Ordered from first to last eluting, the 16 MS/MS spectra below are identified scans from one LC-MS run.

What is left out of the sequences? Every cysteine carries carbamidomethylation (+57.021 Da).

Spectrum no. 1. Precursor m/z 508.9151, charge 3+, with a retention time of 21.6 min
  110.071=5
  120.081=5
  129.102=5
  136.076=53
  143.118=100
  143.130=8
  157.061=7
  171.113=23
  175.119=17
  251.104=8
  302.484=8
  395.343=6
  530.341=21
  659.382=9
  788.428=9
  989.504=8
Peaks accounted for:
175.119	y1
530.341	y5
659.382	y6
788.428	y7
989.504	y9
171.113	b2
143.118	a2
251.104	internal YS
136.076	imm Y
Top candidate: GLSDYSNEEGAVKR
ID confidence: 90%

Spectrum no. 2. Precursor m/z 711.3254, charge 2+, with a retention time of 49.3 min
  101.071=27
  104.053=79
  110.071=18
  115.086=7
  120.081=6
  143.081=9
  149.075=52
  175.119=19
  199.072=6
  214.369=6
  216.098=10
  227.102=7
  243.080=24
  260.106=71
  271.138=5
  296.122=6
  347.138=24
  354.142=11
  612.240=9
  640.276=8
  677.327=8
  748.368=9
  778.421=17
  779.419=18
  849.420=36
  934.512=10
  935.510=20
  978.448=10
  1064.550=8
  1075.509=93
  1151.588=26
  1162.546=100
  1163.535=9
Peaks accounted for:
175.119	y1
677.327	y5
748.368	y6
849.420	y7
978.448	y8
1075.509	y9
1162.546	y10
260.106	b2
347.138	b3
243.080	b2-NH3
216.098	internal QS
227.102	internal PE
101.071	imm Q
104.053	imm M
Top candidate: MQSPETAEEMLR
ID confidence: 99%

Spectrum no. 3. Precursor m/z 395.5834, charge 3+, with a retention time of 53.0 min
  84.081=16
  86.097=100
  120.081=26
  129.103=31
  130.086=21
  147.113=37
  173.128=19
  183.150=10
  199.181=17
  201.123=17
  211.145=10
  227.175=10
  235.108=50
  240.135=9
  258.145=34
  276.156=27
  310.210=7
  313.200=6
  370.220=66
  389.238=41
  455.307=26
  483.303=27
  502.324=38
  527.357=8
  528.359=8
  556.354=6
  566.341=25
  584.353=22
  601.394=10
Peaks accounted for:
147.113	y1
276.156	y2
389.238	y3
502.324	y4
601.394	y5
313.200	b3
370.220	b4
483.303	b5
584.353	b6
129.103	y1-H2O
130.086	y1-NH3
258.145	y2-H2O
566.341	b6-H2O
455.307	a5
556.354	a6
173.128	internal TV-CO
199.181	internal LL-CO
201.123	internal TV
227.175	internal LL
84.081	imm K-NH3
86.097	imm L/I
Top candidate: RGVGLTVLLEK
ID confidence: 99%

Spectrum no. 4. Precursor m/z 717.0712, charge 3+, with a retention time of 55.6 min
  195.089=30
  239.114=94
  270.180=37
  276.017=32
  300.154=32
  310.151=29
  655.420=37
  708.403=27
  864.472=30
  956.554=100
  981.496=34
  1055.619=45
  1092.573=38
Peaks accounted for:
655.420	y6
956.554	y9
1055.619	y10
239.114	b2
310.151	b3
708.403	b7
981.496	b10
270.180	internal GLV
300.154	internal EGL
Top candidate: THAATLISEGLVSVDGRPVVK
ID confidence: 90%

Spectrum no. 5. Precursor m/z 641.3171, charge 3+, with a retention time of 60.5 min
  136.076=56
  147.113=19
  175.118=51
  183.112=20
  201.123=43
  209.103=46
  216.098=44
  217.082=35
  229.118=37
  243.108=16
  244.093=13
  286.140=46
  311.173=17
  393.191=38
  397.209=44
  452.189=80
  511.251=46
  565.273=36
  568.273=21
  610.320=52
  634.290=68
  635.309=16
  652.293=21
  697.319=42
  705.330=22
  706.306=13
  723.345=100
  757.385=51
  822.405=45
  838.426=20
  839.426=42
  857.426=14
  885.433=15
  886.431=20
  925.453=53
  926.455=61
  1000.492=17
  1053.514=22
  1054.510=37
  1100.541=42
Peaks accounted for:
147.113	y1
397.209	y3
511.251	y4
610.320	y5
757.385	y6
1100.541	y9
857.426	y15(2+)
209.103	b2
452.189	b4
565.273	b5
723.345	b7
822.405	b8
634.290	b6-H2O
705.330	b7-H2O
635.309	prec-H2O(3+)
183.112	internal IS-H2O
201.123	internal IS
216.098	internal TN
243.108	internal NQ
244.093	internal NE
136.076	imm Y
Top candidate: HANEISAVTNQFVNSYK
ID confidence: 99%

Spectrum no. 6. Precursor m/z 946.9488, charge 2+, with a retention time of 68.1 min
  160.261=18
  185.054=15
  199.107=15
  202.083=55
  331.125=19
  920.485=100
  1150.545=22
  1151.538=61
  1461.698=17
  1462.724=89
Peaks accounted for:
920.485	y8
1150.545	y10
202.083	b2
331.125	b3
185.054	b2-NH3
199.107	internal TP
Top candidate: SNETPTIDDPELGTFTR
ID confidence: 90%

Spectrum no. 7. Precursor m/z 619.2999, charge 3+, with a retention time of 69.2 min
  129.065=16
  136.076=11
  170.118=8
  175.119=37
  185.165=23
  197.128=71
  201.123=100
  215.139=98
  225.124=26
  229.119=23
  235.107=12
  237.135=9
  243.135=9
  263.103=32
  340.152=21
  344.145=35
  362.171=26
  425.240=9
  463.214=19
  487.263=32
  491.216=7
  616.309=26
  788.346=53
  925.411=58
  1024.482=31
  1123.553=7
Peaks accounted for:
175.119	y1
487.263	y5
616.309	y6
788.346	y8
925.411	y9
463.214	y9(2+)
1024.482	y10
1123.553	y11
243.135	b2
225.124	b2-H2O
340.152	b3-H2O
215.139	a2
201.123	internal ID-CO
229.119	internal ID
235.107	internal DF-CO
237.135	internal VH
263.103	internal DF
344.145	internal DID
362.171	internal DFV
491.216	internal DIDF
Top candidate: EIDIDFVVHGDEGPGTR
ID confidence: 99%

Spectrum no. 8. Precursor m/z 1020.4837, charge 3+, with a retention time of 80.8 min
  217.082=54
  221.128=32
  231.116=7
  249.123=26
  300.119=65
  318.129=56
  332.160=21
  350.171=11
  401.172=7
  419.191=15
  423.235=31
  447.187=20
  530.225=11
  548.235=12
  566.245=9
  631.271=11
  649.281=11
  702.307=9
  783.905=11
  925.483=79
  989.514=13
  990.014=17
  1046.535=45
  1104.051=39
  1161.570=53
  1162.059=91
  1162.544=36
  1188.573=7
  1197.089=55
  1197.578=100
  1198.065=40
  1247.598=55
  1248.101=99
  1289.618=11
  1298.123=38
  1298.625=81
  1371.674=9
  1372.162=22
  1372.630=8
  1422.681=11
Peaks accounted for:
423.235	y3
783.905	y13(2+)
925.483	y16(2+)
989.514	y17(2+)
1046.535	y18(2+)
1104.051	y19(2+)
1161.570	y20(2+)
1197.089	y21(2+)
1247.598	y22(2+)
1298.123	y23(2+)
1371.674	y24(2+)
217.082	b2
318.129	b3
566.245	b5
1188.573	y21-NH3(2+)
1289.618	y23-NH3(2+)
300.119	b3-H2O
447.187	b4-H2O
548.235	b5-H2O
649.281	b6-H2O
221.128	internal TF-CO
249.123	internal TF
332.160	internal TFT-H2O
350.171	internal TFT
990.014	y17(2+)+i
1248.101	y22(2+)+i
1298.625	y23(2+)+i
Top candidate: SETFTTADDNQPSVAIQVFQGERDFTR
ID confidence: 90%

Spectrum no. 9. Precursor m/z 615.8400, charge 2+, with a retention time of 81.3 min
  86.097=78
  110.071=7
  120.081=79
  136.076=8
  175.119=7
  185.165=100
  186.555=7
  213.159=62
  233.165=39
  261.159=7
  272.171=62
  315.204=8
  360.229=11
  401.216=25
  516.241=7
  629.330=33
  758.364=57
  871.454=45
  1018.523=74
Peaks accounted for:
175.119	y1
272.171	y2
401.216	y3
516.241	y4
629.330	y5
758.364	y6
871.454	y7
1018.523	y8
213.159	b2
360.229	b3
185.165	a2
233.165	internal FL-CO
261.159	internal FL
86.097	imm L/I
120.081	imm F
Top candidate: LVFLEIDEPR
ID confidence: 99%

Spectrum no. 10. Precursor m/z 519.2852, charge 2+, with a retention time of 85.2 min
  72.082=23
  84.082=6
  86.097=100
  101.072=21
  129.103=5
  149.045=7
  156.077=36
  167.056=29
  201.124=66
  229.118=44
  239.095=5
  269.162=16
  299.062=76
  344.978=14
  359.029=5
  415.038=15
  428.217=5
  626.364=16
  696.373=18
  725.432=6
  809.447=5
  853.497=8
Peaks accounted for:
156.077	y1
269.162	y2
696.373	y7
809.447	y8
229.118	b2
201.124	a2
86.097	imm L/I
Top candidate: DLLGEAGILH
ID confidence: 90%

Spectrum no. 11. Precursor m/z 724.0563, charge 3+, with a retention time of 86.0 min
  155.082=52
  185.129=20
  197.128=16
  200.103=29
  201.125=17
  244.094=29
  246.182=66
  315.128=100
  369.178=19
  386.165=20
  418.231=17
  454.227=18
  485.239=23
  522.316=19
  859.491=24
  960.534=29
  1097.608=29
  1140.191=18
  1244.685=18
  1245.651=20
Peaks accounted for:
246.182	y2
418.231	y4
859.491	y9
960.534	y10
1097.608	y11
1244.685	y12
200.103	b3
315.128	b4
386.165	b5
485.239	b6
185.129	internal LA
201.125	internal TV
244.094	internal GAD
Top candidate: AGADAVLAASVFHTGALTVGDVK
ID confidence: 90%

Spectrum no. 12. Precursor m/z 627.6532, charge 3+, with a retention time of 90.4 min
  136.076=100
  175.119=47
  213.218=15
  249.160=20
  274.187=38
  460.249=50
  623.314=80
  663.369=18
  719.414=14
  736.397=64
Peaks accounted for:
175.119	y1
274.187	y2
460.249	y4
623.314	y5
736.397	y6
136.076	imm Y
Top candidate: EFVQDLAADGVIYGEVR
ID confidence: 90%

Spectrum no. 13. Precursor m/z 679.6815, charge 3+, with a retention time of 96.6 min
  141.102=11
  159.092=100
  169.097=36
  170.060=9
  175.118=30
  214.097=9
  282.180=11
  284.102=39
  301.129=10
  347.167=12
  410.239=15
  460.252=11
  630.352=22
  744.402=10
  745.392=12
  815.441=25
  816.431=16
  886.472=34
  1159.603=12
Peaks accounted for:
175.118	y1
347.167	y3
460.252	y4
630.352	y6
744.402	y7
815.441	y8
886.472	y9
301.129	b2
284.102	b2-NH3
141.102	internal PA-CO
169.097	internal PA
282.180	internal PAI
410.239	internal PAIQ
159.092	imm W
Top candidate: WNPAIQPASWAANGLLGDR
ID confidence: 99%

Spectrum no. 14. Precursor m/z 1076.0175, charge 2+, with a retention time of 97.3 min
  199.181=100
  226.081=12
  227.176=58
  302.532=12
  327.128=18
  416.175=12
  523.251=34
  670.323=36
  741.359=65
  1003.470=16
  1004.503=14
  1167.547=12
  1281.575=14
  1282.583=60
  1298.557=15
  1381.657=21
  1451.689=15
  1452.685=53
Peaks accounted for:
523.251	y4
670.323	y5
741.359	y6
1281.575	y10
1451.689	y12
227.176	b2
199.181	a2
416.175	internal NTEA
Top candidate: LIENTEAVDYYVAFDNFK
ID confidence: 90%

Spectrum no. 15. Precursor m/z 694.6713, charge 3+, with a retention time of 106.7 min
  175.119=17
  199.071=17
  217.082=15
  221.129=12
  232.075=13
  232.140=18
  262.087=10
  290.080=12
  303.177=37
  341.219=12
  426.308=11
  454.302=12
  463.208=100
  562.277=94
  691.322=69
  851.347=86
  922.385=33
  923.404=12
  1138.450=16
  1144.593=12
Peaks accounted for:
175.119	y1
232.140	y2
303.177	y3
463.208	y4
562.277	y5
691.322	y6
851.347	y7
922.385	y8
341.219	b4
454.302	b5
426.308	a5
199.071	internal SE-H2O
217.082	internal SE
232.075	internal AC
262.087	internal CE-CO
290.080	internal CE
Top candidate: LGLGLLETFSEACEVCAGR
ID confidence: 99%

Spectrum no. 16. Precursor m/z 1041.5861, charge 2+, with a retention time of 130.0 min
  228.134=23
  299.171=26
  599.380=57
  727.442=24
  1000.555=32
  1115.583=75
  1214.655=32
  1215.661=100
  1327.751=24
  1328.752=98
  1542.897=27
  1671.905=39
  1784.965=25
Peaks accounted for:
599.380	y5
727.442	y7
1000.555	y9
1115.583	y10
1214.655	y11
1327.751	y12
228.134	b3
299.171	b4
Top candidate: VGAALETLLVDSWGAPLLTR
ID confidence: 90%

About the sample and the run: The specimen is from Microbacterium sp. Proteins were separated by SDS-PAGE, gel bands were excised and digested with trypsin, and peptides were analysed by nanoLC-MS/MS with a 180-min gradient on a Q Exactive HF. Recorded for this sample: strain: HG3. The peptides come from proteins digested with trypsin. Data acquired on Q Exactive HF.